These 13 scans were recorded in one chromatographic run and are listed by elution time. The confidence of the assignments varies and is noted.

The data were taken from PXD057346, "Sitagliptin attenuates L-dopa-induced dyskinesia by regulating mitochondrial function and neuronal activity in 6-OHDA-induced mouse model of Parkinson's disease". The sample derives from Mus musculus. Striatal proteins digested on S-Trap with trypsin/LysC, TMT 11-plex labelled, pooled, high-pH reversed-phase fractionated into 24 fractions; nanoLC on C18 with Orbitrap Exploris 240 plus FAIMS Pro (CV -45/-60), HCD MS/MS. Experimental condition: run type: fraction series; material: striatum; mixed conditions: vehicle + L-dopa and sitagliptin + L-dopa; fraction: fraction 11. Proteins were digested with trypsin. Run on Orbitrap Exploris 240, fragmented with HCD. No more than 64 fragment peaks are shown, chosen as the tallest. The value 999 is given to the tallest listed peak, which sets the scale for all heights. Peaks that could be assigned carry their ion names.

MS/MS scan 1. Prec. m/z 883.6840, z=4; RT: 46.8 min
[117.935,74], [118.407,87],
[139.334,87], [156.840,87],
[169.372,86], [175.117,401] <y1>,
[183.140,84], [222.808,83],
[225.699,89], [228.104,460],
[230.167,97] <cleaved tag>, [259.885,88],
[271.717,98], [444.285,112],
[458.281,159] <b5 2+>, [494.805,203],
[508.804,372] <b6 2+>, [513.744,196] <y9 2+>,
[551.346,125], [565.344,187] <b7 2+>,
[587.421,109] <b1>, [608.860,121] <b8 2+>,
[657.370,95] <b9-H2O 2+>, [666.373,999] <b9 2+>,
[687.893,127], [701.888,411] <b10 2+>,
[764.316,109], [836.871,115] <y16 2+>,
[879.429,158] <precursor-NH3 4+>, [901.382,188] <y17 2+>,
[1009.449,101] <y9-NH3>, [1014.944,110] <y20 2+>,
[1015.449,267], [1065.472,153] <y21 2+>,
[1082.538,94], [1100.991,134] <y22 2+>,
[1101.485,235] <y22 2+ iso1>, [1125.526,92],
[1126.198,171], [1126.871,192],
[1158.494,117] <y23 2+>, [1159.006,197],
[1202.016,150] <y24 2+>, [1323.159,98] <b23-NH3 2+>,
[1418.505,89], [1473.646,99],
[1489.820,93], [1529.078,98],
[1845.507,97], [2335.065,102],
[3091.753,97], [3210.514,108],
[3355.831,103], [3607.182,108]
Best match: [TMT6plex]-K[TMT6plex]AEGATLSN[Deamidated]ATGAVESTSQAGDRGSVSSYDR
Certainty: 0.90
Runners-up: -
Precursor error: -11.9 ppm; Source protein: Protein kinase C and casein kinase substrate in neurons protein 1 (Pacsin1, Q61644); Protein's organism: Mus musculus; Residues the ladder does not order: A2-A5, G12-V14, S16-D22, R23-D30

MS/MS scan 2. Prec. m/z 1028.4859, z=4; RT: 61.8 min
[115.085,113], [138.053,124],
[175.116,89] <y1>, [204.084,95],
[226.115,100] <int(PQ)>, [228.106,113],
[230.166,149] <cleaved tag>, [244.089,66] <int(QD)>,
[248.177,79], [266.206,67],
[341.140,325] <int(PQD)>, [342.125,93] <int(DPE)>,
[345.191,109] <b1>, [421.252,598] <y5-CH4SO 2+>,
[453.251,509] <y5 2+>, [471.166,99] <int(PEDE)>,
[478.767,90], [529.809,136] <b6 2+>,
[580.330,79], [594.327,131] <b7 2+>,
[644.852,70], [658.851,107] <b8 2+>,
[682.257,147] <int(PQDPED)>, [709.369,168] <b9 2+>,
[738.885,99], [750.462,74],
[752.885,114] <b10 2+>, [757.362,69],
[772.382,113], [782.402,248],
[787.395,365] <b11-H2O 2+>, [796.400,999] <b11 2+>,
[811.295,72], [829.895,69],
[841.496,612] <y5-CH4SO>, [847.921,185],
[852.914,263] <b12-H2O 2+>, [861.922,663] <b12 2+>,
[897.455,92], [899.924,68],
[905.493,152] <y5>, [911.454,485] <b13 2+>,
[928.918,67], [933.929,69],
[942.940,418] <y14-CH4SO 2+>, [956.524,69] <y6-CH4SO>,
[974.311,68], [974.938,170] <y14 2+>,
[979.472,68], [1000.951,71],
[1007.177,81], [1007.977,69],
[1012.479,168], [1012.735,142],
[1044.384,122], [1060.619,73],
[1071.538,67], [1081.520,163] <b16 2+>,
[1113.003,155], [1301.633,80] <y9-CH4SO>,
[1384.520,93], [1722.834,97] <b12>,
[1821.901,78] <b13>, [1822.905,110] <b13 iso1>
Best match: [TMT6plex]-DAGVK[TMT6plex]EEETSSMVPQDPEDELETDDPEM[Oxidation]K[TMT6plex]R with an M+1 precursor
Certainty: 0.90
Runners-up: -
Source protein: Calcium/calmodulin-dependent protein kinase type IV (Camk4, P08414); Protein's organism: Mus musculus; Residues the ladder does not order: A2-E6, P14-D16, P17-D25, P26-K29

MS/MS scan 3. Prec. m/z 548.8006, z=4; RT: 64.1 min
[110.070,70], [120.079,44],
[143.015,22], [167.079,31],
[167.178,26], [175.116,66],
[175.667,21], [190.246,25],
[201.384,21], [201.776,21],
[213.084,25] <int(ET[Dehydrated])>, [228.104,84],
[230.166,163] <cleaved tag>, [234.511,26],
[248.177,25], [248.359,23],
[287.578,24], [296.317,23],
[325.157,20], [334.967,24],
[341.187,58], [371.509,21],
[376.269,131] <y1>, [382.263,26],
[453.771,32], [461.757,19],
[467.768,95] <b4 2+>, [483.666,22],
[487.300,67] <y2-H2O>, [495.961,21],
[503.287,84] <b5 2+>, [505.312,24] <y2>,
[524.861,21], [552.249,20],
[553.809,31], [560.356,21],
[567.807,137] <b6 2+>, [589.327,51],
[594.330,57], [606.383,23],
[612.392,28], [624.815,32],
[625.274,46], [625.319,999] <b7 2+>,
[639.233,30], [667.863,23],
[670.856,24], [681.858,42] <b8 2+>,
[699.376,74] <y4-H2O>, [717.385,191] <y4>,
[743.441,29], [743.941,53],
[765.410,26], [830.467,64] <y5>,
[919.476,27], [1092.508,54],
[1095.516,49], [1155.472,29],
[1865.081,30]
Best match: [TMT6plex]-MK[TMT6plex]SEAEDILET[Dehydrated]EK[TMT6plex]
Certainty: 0.50
Runners-up: [TMT6plex]-MK[TMT6plex]SEAEDILE[Dehydrated]TEK[TMT6plex] (prob. 0.35); something unlisted (prob. 0.15)
Source protein: Plasminogen receptor (KT) (Plgrkt, Q9D3P8); Protein's organism: Mus musculus

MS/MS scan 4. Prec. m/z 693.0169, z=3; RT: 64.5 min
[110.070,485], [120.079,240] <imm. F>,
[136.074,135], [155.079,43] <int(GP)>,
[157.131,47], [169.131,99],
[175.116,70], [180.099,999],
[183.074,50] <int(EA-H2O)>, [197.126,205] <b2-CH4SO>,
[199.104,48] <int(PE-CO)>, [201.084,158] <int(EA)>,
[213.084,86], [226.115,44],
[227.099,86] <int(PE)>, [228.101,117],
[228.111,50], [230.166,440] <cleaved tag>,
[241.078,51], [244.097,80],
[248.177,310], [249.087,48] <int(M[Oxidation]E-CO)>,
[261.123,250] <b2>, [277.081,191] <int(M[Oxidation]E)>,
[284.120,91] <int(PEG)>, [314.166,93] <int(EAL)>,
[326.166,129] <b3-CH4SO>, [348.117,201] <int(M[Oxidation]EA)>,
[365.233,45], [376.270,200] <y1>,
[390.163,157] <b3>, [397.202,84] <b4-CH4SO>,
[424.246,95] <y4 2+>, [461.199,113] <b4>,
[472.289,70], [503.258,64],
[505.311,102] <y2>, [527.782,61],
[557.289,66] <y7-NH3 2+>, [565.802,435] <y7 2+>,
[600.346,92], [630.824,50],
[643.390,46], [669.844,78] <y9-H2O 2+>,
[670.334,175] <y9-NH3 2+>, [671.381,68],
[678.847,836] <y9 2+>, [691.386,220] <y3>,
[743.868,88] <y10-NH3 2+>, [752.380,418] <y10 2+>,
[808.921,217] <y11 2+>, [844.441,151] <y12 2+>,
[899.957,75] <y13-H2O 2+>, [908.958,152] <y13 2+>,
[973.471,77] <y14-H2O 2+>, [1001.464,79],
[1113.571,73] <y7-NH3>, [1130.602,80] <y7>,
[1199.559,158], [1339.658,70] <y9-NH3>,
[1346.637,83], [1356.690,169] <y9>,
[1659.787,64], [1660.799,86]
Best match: LM[Oxidation]EALFPEGPERWEK[TMT6plex]
Certainty: 0.99
Runners-up: -
Precursor error: -12.7 ppm; Source protein: Rho guanine nucleotide exchange factor 2 (Arhgef2, Q60875); Protein's organism: Mus musculus; Residues the ladder does not order: L1-M2, P7-E8, G9-E11

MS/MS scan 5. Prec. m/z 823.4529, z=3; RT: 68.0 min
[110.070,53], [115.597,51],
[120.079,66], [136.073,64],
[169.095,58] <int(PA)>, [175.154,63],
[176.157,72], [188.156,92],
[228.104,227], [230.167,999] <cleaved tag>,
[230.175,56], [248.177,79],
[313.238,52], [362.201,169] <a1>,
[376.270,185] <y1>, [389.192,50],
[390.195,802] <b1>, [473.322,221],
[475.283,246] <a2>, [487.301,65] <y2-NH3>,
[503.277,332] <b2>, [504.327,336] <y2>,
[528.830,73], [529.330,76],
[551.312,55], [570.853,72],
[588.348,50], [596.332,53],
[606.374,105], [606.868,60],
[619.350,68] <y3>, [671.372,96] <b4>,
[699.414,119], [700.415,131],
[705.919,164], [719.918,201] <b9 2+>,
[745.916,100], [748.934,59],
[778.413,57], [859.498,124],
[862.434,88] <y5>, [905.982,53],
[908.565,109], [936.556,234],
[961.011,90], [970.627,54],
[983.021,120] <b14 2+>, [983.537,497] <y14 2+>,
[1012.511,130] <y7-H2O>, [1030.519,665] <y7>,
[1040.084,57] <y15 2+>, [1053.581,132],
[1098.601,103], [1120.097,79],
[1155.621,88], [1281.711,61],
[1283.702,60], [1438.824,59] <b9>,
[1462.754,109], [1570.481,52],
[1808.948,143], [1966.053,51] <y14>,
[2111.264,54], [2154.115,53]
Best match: [TMT6plex]-C[Carbamidomethyl]IPALDS[Dehydrated]LK[TMT6plex]PANEDQK[TMT6plex]
Certainty: 0.55
Runners-up: [TMT6plex]-C[Carbamidomethyl]IPALD[Dehydrated]SLK[TMT6plex]PANEDQK[TMT6plex] (prob. 0.30)
Source protein: 60 kDa heat shock protein, mitochondrial (Hspd1, P63038); Protein's organism: Mus musculus

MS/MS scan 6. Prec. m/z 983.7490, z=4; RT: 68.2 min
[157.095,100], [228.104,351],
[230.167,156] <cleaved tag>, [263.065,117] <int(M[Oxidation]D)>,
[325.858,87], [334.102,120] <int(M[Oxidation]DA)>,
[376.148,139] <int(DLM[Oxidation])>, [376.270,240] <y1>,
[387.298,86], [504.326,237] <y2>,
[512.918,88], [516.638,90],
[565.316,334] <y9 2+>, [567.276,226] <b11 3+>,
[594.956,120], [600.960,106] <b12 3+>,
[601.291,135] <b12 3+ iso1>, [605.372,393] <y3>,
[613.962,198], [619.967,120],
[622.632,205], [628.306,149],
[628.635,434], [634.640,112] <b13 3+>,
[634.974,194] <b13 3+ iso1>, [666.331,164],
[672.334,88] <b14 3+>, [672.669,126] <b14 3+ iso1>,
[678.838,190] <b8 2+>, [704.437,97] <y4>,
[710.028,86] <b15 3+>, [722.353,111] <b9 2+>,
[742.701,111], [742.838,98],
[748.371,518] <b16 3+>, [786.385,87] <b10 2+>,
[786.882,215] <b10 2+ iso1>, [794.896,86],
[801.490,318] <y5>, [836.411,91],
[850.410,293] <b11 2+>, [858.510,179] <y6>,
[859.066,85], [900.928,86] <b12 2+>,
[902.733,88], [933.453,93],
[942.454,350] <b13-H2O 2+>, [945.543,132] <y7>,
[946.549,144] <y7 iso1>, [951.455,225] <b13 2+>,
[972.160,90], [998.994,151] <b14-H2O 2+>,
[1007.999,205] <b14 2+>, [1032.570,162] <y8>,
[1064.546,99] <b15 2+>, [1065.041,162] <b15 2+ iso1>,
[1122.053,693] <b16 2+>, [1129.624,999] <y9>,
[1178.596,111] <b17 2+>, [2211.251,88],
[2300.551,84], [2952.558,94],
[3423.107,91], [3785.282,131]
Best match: [TMT6plex]-AC[Carbamidomethyl]C[Carbamidomethyl]K[TMT6plex]PGSHSQQTTLLDLM[Oxidation]DALPSSGPVTQK[TMT6plex] with an M+1 precursor
Certainty: 0.99
Runners-up: -
Source protein: Epsin-2 (Epn2, Q8CHU3); Protein's organism: Mus musculus; Residues the ladder does not order: A1-H8, M18-L21

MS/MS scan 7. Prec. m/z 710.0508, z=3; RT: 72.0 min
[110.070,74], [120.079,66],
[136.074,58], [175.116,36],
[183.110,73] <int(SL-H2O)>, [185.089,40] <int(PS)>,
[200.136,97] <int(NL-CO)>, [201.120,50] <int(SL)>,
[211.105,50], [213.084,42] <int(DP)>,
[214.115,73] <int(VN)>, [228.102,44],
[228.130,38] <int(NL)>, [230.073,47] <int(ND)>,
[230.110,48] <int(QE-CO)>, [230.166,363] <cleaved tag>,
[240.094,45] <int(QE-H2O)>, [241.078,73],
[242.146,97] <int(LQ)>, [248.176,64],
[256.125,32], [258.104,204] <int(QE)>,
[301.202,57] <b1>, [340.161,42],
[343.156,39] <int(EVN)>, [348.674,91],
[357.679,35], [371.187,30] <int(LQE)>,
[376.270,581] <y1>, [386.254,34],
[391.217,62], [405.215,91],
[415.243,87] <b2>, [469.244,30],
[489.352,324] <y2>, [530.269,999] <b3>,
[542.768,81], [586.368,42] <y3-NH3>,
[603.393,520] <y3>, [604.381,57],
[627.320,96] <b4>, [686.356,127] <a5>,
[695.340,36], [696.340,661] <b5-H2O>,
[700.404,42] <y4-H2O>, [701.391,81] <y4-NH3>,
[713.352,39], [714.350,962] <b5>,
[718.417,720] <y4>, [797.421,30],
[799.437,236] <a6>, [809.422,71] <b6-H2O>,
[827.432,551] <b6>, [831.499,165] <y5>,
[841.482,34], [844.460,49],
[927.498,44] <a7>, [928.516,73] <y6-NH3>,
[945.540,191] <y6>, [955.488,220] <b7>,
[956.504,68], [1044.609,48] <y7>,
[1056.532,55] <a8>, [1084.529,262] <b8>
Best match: [TMT6plex]-ANDPSLQEVNLN[Deamidated]NIK[TMT6plex]
Certainty: 0.95
Runners-up: -
Precursor error: -12.8 ppm; Source protein: Tropomodulin-2 (Tmod2, Q9JKK7); Protein's organism: Mus musculus; Residues the ladder does not order: none

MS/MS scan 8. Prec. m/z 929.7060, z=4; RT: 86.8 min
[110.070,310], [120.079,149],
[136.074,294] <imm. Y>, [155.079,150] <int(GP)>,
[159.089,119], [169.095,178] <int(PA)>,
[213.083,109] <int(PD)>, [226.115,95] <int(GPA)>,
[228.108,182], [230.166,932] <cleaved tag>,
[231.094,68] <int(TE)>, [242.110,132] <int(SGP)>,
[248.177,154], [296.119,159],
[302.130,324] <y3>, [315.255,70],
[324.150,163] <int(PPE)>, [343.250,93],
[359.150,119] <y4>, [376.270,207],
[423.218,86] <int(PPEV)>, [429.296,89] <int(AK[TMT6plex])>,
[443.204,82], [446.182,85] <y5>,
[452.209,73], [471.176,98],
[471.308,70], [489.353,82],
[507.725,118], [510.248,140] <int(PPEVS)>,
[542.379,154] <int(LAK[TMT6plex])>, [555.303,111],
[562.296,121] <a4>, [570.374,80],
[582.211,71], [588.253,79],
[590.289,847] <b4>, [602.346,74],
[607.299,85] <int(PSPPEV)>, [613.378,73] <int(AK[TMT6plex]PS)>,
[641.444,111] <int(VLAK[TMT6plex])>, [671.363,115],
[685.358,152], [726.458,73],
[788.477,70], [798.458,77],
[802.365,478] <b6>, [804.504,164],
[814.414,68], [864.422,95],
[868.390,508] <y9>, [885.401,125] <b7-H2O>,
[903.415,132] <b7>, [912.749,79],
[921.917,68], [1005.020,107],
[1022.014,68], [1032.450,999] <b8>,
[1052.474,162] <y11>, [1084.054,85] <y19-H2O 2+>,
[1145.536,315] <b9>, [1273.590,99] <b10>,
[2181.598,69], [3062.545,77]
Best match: [TMT6plex]-GSSEPDTEIQSGGGTEVYVLAK[TMT6plex]PSPPEVSGPAD
Certainty: 0.90
Runners-up: -
Precursor error: -15.3 ppm; Cleavage: one end was not made by the enzyme; Residues the ladder does not order: G1-E4, P5-D6, S11-K22, P23-S24, P25-V28, P31-D33

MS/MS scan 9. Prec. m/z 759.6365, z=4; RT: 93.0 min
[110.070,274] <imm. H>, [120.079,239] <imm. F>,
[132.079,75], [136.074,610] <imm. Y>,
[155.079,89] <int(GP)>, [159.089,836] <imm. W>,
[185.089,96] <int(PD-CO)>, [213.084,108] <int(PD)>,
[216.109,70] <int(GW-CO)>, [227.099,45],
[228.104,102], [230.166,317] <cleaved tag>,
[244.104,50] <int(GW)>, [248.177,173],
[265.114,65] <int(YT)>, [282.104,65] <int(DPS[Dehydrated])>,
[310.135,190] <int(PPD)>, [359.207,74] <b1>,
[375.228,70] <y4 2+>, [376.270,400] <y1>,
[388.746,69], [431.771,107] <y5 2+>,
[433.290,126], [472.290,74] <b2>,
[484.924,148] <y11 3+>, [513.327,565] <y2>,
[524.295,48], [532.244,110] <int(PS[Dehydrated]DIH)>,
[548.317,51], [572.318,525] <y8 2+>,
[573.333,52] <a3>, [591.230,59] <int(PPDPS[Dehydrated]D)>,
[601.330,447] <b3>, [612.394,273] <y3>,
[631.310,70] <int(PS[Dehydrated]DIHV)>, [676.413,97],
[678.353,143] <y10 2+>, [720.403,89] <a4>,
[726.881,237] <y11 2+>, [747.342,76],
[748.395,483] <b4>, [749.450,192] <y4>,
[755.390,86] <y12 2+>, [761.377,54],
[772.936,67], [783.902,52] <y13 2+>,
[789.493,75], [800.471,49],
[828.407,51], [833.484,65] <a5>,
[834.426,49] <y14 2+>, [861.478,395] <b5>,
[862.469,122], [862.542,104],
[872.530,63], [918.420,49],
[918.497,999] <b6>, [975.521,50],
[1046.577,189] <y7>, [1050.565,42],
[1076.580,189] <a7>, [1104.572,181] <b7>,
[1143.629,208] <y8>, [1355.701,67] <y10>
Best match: [TMT6plex]-ELEFLGWYTTGGPPDPS[Dehydrated]DIHVHK[TMT6plex]
Certainty: 0.55
Runners-up: [TMT6plex]-ELEFLGWYTTGGPPDPSD[Dehydrated]IHVHK[TMT6plex] (prob. 0.30)
Source protein: COP9 signalosome complex subunit 6 (Cops6, O88545); Protein's organism: Mus musculus

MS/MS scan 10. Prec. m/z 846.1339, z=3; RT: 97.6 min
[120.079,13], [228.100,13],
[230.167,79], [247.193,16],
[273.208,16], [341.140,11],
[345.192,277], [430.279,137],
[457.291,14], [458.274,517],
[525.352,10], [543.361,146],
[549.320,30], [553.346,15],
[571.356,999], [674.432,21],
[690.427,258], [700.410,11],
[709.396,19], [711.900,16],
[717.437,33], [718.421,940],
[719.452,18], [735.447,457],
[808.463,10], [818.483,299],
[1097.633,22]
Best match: no reliable match

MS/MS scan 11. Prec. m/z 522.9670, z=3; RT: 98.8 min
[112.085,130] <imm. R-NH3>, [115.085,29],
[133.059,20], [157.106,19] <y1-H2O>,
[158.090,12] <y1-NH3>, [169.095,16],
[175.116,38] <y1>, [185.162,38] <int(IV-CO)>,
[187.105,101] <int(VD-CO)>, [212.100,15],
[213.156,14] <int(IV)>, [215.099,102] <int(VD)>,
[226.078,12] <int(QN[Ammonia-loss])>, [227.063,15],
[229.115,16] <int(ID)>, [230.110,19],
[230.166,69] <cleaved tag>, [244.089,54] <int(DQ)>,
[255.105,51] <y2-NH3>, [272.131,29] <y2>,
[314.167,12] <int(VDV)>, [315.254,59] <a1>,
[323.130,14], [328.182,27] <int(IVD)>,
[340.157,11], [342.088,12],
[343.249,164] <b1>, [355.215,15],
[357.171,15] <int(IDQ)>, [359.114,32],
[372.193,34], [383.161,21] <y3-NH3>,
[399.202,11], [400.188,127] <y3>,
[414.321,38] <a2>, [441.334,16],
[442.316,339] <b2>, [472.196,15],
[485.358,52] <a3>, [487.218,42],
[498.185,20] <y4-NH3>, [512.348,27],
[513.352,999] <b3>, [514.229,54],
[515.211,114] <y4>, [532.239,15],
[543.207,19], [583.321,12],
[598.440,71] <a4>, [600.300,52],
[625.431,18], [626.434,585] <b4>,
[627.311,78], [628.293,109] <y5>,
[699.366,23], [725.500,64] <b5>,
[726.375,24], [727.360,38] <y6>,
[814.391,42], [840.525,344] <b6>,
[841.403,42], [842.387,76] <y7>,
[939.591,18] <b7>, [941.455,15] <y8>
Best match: [TMT6plex]-LVAIVDVIDQN[Ammonia-loss]R
Certainty: 0.75
Runners-up: something unlisted (prob. 0.25)

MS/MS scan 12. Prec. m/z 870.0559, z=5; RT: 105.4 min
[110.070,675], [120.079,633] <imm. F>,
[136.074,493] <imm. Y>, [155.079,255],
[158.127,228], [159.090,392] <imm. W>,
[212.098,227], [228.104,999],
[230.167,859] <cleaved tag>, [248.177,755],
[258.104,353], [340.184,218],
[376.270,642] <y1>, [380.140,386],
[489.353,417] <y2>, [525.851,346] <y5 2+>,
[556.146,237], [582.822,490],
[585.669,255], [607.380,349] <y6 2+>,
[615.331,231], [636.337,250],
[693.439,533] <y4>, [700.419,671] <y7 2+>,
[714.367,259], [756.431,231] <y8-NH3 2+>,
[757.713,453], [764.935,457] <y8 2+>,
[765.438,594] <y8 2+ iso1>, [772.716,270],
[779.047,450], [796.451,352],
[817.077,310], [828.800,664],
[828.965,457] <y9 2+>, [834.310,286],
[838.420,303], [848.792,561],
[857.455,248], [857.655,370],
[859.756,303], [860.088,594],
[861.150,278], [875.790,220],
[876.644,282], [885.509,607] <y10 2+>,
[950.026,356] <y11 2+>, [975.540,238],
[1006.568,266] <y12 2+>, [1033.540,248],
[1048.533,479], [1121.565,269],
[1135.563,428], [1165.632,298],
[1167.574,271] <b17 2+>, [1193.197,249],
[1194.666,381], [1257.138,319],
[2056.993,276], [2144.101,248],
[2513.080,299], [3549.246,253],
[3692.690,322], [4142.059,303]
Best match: [TMT6plex]-LRPEM[Oxidation]LQDLRENTEFSELELQEWYK[TMT6plex]GFLK[TMT6plex] with an M+1 precursor
Certainty: 0.85
Runners-up: something unlisted (prob. 0.15)
Source protein: Neuron-specific calcium-binding protein hippocalcin (Hpca, P84075); Protein's organism: Mus musculus; Residues the ladder does not order: L1-E17, G26-F27

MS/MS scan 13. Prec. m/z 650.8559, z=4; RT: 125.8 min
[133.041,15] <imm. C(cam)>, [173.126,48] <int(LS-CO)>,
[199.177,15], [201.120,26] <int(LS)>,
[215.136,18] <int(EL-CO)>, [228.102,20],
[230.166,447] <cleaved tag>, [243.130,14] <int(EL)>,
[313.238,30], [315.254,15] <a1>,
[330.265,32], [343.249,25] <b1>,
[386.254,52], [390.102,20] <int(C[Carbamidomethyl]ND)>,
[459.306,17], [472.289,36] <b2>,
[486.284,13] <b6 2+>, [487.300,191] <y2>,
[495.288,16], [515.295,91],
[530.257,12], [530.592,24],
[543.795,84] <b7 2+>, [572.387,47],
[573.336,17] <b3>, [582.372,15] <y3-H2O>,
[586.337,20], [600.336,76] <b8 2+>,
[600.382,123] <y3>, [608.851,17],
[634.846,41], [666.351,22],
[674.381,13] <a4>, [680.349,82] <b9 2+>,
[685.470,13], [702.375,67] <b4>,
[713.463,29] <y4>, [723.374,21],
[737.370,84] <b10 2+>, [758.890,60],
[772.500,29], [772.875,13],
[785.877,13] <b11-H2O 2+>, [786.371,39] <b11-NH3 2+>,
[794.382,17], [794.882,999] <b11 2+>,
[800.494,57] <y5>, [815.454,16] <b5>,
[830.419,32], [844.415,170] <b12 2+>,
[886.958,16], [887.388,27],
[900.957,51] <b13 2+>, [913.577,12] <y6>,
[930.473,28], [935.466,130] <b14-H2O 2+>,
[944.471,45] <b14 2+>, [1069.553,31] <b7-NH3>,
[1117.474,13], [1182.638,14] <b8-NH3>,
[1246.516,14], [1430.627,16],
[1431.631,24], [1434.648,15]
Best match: [TMT6plex]-IETELRDIC[Carbamidomethyl]NDVLSLLE[Dehydrated]K[TMT6plex]
Certainty: 0.90
Runners-up: -
Precursor error: -13.5 ppm; Source protein: 14-3-3 protein zeta/delta (Ywhaz, P63101); Protein's organism: Mus musculus; Residues the ladder does not order: E17-K18